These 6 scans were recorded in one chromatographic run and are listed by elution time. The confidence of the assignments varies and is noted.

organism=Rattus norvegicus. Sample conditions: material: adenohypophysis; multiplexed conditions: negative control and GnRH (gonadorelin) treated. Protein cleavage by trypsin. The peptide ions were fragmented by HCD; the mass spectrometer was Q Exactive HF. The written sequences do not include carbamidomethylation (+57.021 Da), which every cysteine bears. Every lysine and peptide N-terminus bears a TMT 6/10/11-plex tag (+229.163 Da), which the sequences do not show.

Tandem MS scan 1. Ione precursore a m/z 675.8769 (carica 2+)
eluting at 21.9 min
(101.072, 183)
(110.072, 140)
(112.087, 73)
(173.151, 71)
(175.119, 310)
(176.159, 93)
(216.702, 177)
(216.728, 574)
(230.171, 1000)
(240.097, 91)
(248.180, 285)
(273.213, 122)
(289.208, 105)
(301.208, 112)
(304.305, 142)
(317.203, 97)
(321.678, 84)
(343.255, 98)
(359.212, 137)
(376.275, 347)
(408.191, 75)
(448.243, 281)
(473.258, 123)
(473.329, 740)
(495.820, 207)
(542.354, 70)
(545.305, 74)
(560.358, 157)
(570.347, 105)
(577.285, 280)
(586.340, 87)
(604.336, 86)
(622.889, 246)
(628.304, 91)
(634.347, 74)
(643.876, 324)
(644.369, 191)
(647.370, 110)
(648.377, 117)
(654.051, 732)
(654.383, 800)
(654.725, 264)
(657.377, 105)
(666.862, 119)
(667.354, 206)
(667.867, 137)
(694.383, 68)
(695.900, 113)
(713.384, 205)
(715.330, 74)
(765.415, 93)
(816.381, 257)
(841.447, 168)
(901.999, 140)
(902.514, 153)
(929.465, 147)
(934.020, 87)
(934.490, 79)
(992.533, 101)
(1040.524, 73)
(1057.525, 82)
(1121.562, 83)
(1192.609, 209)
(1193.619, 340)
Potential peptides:
  ENLASCAK: 90%
Explained peaks: 230.17 (cleaved tag); 359.21 (b1); 376.28 (y1); 473.26 (b2); 586.34 (b3); 657.38 (b4); 666.86 (parent-H2O^2); 667.35 (parent-NH3^2); 694.38 (y4); 765.42 (y5); 992.53 (y7)

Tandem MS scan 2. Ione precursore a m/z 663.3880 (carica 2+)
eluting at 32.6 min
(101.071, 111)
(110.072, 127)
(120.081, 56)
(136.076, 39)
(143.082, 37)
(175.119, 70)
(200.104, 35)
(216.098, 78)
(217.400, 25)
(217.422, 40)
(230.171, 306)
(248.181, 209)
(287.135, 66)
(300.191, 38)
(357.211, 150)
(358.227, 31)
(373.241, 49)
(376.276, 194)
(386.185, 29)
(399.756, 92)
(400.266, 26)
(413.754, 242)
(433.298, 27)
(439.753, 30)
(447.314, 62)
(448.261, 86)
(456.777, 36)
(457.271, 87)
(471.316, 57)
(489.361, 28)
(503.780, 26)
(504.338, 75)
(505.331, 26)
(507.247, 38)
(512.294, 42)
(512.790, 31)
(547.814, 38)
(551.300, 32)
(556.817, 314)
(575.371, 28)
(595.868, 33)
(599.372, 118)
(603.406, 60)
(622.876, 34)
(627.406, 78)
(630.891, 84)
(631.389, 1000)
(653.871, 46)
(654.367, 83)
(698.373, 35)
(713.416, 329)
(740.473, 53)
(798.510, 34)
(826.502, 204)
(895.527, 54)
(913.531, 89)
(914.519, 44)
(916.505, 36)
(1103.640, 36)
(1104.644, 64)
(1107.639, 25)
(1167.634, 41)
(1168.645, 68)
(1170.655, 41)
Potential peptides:
  GNM[Oxidation]AAFLK: 55%
  GTYFPPGK picked at isotope +1: 5%
More than one sequence is compatible with the scan.
Explained peaks, assuming the first: 120.08 (immonium F); 230.17 (cleaved tag); 373.24 (a2); 376.28 (y1); 489.36 (y2); 631.39 (parent-CH4SO^2)

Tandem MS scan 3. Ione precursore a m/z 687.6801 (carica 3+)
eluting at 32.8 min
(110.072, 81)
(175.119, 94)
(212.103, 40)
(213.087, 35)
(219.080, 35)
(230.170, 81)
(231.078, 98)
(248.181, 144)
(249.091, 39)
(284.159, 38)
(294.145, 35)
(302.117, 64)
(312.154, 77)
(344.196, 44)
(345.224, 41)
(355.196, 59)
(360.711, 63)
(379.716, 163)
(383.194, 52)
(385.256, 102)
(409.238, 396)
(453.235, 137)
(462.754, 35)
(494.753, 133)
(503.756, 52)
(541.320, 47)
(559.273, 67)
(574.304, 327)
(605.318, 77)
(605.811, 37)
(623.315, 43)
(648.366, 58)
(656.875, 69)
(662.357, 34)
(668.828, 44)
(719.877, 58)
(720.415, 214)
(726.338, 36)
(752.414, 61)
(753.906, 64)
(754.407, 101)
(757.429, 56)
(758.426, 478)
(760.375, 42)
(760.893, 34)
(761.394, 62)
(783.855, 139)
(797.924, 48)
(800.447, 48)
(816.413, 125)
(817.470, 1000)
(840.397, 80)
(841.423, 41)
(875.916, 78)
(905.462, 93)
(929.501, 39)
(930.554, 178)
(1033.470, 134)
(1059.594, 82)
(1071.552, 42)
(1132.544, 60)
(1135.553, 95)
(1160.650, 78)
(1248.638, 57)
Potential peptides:
  IM[Oxidation]DPNIVGSEHYDVAR: 90%
Explained peaks: 110.07 (immonium H); 175.12 (y1); 230.17 (cleaved tag); 345.22 (y3); 541.32 (b3-CH4SO); 605.32 (b3); 623.32 (y5); 752.41 (b5-CH4SO); 760.38 (y6); 816.41 (b5); 929.50 (b6); 1033.47 (y9); 1132.54 (y10)

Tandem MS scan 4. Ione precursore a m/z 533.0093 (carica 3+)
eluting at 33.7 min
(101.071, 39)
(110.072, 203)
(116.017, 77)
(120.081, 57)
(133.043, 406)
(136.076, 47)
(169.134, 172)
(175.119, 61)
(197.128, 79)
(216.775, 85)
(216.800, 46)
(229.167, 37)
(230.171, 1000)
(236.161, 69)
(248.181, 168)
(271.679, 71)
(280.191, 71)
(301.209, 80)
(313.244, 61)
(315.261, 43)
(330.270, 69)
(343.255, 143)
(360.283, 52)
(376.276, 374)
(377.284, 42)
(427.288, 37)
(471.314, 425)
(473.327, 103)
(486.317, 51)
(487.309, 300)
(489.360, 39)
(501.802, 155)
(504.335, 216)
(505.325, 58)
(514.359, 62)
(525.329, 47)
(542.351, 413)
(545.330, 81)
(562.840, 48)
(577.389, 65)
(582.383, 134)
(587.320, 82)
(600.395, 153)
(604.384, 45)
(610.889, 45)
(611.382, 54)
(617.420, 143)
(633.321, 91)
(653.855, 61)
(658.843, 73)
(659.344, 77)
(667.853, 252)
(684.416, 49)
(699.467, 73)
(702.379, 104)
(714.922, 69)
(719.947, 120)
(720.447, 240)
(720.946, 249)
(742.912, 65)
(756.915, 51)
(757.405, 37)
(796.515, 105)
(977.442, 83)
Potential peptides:
  FGAVYKPK: 55%
  ILRTRSHQK: 5%
More than one sequence is compatible with the scan.
Explained peaks, assuming the first: 120.08 (immonium F); 136.08 (immonium Y); 230.17 (cleaved tag); 376.28 (y1); 473.33 (y2); 562.84 (b6^2); 582.38 (y6^2); 610.89 (y7^2); 611.38 (b7^2)

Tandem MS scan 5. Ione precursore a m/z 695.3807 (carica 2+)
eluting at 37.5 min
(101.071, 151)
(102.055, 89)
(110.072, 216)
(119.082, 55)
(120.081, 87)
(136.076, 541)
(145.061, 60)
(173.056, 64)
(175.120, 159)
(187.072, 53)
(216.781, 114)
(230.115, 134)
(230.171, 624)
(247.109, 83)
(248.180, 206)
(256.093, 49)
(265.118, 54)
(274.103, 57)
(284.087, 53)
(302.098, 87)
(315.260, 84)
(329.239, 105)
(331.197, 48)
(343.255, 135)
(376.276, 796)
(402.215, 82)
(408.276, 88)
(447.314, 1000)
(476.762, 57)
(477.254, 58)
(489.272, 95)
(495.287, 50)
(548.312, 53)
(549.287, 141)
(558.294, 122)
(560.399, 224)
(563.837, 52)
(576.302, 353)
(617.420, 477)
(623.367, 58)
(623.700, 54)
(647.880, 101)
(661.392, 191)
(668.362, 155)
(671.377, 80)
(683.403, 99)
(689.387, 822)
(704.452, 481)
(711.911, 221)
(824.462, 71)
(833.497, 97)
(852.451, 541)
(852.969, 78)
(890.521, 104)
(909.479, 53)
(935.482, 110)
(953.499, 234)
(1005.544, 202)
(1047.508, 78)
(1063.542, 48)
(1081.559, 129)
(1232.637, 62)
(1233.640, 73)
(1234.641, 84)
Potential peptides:
  IFHLEVCSR: 90%
Explained peaks: 102.06 (immonium E); 110.07 (immonium H); 120.08 (immonium F); 175.12 (y1); 230.17 (cleaved tag); 315.26 (a1); 343.26 (b1); 1047.51 (y8)

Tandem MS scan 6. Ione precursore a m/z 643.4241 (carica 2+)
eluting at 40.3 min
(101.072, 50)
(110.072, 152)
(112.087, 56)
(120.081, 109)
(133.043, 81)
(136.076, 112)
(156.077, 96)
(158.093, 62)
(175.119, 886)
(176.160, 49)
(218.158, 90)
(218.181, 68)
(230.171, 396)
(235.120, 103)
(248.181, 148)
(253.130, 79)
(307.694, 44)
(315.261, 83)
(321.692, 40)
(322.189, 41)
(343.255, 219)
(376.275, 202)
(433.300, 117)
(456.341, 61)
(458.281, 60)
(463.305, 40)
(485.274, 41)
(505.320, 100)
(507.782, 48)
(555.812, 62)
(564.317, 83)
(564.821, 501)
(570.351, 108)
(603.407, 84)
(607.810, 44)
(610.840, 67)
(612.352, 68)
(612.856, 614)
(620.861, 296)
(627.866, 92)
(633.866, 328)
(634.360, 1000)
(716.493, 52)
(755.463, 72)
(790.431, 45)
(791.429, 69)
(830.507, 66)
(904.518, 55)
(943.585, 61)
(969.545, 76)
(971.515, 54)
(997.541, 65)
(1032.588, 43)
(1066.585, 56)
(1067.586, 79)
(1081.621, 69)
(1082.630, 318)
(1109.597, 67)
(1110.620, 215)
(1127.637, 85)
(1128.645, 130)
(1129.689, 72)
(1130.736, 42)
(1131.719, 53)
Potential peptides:
  IIFLHGK: 80%
  LLFLHGK: 10%
Mass alone cannot separate the I and L versions.
Explained peaks, assuming the first: 110.07 (immonium H); 120.08 (immonium F); 230.17 (cleaved tag); 315.26 (a1); 343.26 (b1); 376.28 (y1); 433.30 (y2); 456.34 (b2); 570.35 (y3); 603.41 (b3); 716.49 (b4); 830.51 (y5); 943.59 (y6)